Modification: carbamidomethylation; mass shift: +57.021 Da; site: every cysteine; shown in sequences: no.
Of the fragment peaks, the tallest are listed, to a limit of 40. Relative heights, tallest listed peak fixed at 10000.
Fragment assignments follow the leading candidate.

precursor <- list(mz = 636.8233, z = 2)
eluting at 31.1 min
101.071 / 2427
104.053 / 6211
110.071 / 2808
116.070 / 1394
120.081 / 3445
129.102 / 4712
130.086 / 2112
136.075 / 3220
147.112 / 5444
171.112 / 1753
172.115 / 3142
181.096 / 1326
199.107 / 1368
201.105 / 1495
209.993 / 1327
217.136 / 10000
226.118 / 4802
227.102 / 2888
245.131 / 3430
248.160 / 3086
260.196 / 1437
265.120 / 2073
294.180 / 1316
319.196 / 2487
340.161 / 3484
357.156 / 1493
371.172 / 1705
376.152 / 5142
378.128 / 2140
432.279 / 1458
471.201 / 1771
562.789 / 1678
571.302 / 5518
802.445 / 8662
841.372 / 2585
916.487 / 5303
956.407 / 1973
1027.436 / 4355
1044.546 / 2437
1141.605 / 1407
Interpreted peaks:
802.445 → y7
104.053 → M immonium
571.302 → y10 2+
147.112 → y1
916.487 → y8
226.118 → internal PQ
129.102 → y1-H2O
340.161 → internal PQN
248.160 → y2
841.372 → b7
319.196 → y3
1044.546 → y9
101.071 → Q immonium
130.086 → y1-NH3
471.201 → b4
371.172 → internal PCI
562.789 → y10-NH3 2+
201.105 → a2
357.156 → b3
432.279 → y4
1141.605 → y10
First choice: MPQNPCIIATK, high
Modified residues: only the fixed ones; Chemical formula: C54H93N15O16S2; Monoisotopic mass: 1271.6366 Da; Explained intensity: 56%; Bonds covered: 8 of 10; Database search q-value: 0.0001; Source protein: Histone-binding protein RBBP7 (LOC116305312, A0A6P8IZ31); Location: 136-146; Precursor neutral mass: 1271.632 Da; Termini: one end was not made by the enzyme; Order not shown by the fragments: P5-I7

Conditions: Organism of origin: Actinia fragacea. Digestion: trypsin. Fragmentation was carried out by HCD, with Q Exactive HF as the instrument.